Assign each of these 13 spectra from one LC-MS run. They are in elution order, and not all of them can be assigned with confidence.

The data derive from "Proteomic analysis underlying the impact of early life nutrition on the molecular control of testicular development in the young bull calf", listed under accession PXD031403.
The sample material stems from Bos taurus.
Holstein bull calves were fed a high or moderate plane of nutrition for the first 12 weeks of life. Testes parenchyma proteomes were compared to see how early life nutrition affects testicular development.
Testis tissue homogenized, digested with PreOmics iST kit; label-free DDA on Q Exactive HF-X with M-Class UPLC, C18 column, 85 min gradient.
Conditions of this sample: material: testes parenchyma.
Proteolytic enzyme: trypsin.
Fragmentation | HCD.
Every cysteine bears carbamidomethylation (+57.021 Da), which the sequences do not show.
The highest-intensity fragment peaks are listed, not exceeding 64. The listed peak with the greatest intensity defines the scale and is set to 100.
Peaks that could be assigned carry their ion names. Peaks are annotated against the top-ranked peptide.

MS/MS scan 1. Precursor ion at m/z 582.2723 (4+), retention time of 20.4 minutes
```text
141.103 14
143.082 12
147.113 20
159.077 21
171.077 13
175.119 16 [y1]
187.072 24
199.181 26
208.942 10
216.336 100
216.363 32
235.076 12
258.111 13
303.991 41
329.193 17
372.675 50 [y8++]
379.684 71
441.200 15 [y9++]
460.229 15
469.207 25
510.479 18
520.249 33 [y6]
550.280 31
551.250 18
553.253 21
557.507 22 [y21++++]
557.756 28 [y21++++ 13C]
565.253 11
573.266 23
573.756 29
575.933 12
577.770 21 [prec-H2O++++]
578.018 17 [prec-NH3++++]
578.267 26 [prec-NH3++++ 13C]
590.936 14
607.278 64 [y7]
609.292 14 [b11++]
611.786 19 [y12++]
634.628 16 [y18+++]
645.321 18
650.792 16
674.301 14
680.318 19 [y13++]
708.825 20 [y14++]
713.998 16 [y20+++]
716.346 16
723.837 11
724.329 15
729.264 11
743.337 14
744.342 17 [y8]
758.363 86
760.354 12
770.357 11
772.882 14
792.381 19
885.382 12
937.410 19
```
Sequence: VSTHDQELGHLNNHHSGGGSSR (confidence 99%)

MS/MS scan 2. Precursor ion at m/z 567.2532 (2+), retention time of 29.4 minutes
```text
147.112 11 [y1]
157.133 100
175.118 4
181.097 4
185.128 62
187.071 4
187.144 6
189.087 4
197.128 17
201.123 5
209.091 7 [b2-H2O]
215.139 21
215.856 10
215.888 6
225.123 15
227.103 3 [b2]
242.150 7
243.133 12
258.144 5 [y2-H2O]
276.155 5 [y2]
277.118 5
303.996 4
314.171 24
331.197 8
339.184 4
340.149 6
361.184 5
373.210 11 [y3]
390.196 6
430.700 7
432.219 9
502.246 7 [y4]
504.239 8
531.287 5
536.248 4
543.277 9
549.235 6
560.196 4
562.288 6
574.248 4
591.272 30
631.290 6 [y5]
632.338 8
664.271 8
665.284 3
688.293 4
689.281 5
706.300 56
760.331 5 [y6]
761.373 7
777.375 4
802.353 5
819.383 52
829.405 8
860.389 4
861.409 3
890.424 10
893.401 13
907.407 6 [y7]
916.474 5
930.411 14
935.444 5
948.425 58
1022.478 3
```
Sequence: EPFEEEPEK (confidence 90%)
Likely co-fragmented peptide: ALELDSNNEK [z=2] - b2 185.128, b3 314.171, y3 390.196, y4 504.239, y5 591.272, y6 706.300, y7 819.383, y8 948.425

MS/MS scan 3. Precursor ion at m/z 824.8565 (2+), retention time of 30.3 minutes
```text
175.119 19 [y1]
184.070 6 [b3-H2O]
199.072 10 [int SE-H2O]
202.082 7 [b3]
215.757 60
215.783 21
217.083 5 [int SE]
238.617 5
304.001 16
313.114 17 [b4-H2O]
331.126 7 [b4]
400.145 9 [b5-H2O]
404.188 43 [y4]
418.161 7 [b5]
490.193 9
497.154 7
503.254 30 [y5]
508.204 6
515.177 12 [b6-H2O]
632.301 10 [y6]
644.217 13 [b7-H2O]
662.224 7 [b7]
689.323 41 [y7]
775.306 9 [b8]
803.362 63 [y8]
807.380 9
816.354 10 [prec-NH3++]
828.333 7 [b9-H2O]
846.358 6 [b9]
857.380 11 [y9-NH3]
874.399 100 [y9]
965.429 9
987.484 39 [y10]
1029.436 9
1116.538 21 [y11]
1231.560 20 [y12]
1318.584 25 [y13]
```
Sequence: GGSESDELANGEVGGDR (confidence 99%)

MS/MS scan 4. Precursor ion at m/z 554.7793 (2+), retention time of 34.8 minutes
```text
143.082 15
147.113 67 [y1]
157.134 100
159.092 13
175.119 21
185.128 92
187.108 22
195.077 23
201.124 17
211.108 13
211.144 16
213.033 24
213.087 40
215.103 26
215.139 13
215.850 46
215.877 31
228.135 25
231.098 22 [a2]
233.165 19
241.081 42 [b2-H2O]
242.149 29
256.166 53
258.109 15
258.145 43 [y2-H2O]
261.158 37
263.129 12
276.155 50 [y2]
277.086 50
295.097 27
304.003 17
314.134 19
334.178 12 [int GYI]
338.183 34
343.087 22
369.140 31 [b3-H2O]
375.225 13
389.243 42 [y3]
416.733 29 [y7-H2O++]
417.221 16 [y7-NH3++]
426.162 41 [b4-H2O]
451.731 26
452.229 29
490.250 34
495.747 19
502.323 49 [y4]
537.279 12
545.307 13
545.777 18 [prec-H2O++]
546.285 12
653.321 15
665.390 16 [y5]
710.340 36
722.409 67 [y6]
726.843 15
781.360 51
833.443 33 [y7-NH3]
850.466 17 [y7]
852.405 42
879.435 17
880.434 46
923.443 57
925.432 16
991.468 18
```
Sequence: EEQGYIIEK (confidence 99%)

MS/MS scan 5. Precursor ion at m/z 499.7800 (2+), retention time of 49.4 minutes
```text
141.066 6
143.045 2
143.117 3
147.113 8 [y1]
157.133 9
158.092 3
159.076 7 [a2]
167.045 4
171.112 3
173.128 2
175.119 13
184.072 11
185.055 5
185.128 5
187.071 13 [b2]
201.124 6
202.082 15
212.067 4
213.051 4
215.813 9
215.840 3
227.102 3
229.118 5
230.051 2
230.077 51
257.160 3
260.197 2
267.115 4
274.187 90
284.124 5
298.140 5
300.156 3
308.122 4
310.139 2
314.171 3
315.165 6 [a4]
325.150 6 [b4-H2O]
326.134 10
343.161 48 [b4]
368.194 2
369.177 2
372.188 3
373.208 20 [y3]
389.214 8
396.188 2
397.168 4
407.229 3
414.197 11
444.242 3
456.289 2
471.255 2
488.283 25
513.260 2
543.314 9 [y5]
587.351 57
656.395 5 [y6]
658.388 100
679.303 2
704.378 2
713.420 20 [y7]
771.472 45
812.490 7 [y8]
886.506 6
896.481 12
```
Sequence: GEVGLGLPEK (confidence 99%)
Likely co-fragmented peptide: NDLAVVDVR [z=2] - y1 175.119, b2 230.077, y2 274.187, y3 389.214, b4 414.197, y4 488.283, y5 587.351, y6 658.388, y7 771.472

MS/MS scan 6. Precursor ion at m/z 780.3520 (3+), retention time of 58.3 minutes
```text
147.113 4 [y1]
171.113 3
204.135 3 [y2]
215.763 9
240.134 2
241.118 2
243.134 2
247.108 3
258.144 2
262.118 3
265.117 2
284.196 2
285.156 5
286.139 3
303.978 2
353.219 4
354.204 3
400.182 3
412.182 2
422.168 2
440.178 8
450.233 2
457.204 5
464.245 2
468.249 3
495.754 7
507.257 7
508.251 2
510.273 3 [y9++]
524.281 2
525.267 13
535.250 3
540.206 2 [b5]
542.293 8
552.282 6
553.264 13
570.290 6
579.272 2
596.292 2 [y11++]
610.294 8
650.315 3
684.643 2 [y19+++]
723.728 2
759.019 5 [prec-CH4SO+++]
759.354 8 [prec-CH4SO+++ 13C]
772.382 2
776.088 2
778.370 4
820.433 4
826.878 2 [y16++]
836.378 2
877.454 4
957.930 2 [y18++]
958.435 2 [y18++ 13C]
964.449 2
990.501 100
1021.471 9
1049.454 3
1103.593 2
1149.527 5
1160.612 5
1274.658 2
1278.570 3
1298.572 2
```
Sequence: TGEHDFGAAFDGDGDRNM(+15.99)ILGK (confidence 90%)

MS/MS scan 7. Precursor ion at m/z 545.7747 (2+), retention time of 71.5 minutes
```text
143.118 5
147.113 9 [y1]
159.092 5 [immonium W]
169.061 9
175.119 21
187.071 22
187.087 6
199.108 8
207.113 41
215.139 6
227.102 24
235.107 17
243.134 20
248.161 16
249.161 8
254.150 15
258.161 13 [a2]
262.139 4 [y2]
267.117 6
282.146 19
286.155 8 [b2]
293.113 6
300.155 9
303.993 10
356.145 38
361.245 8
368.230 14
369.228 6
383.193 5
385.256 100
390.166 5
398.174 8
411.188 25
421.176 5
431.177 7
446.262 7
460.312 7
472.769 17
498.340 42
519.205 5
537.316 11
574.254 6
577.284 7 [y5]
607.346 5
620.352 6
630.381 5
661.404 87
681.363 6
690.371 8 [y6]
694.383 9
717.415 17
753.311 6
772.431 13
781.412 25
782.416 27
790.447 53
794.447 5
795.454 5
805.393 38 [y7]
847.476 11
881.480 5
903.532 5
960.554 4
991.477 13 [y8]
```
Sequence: VWDLSDIDK (confidence 90%)
Likely co-fragmented peptide: SFYPEEVSSM(+15.99)VLTK [z=3] - b2 235.107, y2 248.161, y3 361.245, b3 398.174, y4 460.312, y5 607.346, y6 694.383, b6 753.311, y7 781.412

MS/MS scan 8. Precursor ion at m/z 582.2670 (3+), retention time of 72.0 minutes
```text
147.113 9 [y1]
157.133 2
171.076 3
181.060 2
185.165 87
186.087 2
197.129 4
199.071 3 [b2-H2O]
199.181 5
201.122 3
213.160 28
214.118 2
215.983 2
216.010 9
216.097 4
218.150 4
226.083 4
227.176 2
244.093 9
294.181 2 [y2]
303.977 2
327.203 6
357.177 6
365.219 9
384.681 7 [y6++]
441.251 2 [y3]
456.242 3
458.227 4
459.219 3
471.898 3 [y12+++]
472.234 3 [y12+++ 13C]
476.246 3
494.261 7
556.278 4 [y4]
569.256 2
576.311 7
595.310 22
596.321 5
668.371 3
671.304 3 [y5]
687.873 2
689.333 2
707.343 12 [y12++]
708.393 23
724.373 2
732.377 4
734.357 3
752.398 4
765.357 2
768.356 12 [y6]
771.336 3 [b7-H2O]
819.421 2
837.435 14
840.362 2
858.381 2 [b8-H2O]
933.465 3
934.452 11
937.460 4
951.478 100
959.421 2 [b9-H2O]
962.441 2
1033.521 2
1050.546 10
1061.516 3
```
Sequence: ESDPFRGSTPDDFFK (confidence 90%)

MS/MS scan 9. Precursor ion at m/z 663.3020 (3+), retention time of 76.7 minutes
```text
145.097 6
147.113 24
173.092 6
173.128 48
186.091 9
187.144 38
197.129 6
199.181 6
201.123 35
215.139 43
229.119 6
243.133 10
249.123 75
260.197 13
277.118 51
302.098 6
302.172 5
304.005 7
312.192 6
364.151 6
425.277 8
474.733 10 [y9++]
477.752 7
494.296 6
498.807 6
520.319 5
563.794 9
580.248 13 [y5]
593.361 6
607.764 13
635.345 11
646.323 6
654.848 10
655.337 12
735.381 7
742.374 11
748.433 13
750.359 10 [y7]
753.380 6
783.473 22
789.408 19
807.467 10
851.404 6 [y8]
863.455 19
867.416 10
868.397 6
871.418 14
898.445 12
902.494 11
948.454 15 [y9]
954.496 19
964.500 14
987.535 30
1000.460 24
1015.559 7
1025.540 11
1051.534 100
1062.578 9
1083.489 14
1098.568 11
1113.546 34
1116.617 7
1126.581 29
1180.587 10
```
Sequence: EM(+15.99)FPFEAATPTGISASCR (confidence 60%)

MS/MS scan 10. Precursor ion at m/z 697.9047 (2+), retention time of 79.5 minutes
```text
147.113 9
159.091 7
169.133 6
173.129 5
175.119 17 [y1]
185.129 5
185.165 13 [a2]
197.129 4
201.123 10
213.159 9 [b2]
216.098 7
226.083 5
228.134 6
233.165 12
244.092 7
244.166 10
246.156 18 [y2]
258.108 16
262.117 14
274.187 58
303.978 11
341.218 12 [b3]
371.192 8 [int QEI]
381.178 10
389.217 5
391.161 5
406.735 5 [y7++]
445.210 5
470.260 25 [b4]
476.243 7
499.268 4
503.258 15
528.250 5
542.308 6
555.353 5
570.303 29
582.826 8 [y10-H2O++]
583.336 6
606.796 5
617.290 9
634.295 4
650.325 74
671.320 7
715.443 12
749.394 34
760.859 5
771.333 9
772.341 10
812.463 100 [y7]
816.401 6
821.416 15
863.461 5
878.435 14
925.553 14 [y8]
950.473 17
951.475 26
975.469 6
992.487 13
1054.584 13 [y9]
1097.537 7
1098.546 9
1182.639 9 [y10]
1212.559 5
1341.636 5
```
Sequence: IVQEIPQLLDAR (confidence 99%)

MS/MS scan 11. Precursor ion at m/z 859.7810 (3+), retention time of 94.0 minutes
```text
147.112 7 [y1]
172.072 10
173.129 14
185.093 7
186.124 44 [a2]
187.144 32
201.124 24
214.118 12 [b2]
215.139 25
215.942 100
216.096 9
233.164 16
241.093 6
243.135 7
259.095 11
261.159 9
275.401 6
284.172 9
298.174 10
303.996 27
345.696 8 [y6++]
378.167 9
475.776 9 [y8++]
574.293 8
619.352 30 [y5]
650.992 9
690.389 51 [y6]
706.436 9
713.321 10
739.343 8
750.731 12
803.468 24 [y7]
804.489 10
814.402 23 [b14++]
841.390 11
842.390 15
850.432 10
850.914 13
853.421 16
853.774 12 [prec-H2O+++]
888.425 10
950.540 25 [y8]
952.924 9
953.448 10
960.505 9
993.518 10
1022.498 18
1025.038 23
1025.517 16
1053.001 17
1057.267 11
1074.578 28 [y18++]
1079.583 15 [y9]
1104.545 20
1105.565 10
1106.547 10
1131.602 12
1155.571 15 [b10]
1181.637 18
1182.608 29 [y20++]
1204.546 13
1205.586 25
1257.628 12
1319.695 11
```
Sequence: NVDTNQDRLVTLEEFLASTQRK (confidence 90%)

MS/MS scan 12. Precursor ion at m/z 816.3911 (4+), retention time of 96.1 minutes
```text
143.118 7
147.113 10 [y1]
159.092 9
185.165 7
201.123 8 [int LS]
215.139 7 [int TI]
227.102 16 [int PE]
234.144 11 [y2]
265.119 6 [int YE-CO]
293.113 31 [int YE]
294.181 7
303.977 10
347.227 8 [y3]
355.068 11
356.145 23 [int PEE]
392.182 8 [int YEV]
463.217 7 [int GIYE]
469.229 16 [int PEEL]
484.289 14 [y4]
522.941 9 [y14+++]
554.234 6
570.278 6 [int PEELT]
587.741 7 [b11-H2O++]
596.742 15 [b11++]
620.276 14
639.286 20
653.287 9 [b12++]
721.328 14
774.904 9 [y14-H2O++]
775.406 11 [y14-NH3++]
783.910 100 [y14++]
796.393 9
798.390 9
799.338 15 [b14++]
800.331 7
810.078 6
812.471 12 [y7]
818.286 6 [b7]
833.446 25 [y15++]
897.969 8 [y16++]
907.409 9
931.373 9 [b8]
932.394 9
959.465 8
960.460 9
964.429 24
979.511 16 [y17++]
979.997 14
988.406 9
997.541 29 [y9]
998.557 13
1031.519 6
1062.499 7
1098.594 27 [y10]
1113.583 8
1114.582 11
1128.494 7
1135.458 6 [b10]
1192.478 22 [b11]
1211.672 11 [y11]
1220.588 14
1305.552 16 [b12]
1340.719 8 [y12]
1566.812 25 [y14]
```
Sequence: M(+15.99)GEDMHTIGFGIYEVPEELTGQTNIHLSK (confidence 70%); or MGEDM(+15.99)HTIGFGIYEVPEELTGQTNIHLSK (confidence 30%)
These differ only in where the modification sits.

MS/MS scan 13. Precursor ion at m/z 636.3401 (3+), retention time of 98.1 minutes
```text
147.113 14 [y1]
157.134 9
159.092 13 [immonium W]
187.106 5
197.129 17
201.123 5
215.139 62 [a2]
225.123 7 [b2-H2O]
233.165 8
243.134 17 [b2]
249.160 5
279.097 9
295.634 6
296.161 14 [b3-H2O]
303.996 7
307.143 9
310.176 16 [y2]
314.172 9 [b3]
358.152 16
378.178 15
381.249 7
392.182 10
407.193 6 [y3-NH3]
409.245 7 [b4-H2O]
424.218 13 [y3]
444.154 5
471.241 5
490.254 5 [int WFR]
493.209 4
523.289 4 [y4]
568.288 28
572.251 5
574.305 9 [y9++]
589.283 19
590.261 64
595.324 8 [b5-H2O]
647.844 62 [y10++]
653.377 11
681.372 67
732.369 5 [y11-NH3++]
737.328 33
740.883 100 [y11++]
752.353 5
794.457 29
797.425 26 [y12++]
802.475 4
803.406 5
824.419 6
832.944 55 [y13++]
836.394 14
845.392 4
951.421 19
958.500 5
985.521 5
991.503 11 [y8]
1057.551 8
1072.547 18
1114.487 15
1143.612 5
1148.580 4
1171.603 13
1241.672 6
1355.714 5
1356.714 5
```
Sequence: EIALWFRPEELVNYK (confidence 99%)
Likely co-fragmented peptide: HGYPLIIYDVFPDACK [z=3] - y2 307.143, b3 358.152, y3 378.178, y4 493.209, b5 568.288, y5 590.261, b6 681.372, y6 737.328, b7 794.457, y7 836.394, y8 951.421, b9 1072.547, y9 1114.487